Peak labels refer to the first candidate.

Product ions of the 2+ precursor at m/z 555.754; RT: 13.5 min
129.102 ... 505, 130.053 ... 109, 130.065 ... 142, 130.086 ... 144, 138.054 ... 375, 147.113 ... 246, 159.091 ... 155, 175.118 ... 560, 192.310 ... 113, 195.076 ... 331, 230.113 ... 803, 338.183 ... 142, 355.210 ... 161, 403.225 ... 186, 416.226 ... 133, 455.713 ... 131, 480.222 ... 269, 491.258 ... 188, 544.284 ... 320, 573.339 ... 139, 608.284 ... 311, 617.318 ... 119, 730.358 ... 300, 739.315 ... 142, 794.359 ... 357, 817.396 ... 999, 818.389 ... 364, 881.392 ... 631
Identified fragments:
Imm-W: 159.091
y1+: 175.118
b2+: 230.113
y4-CH4SO+: 416.226
y4+: 480.222
y5-CH4SO+: 544.284
y5+: 608.284
y6-CH4SO+: 730.358
y6+: 794.359
y7-CH4SO+: 817.396
y7+: 881.392
Top candidate: TQSWQAM[Oxidation]SR - 99%
Intensity explained: 58% | Backbone bonds with an ion: 5 of 8 | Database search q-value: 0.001 | Species: Arabidopsis thaliana | Residues the ladder does not order: T1-Q2, A6-S8

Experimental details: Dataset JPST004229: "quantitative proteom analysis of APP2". The sample originates from Arabidopsis thaliana. Proteins were subjected to digestion with trypsin. Setup: Orbitrap Exploris 480, HCD.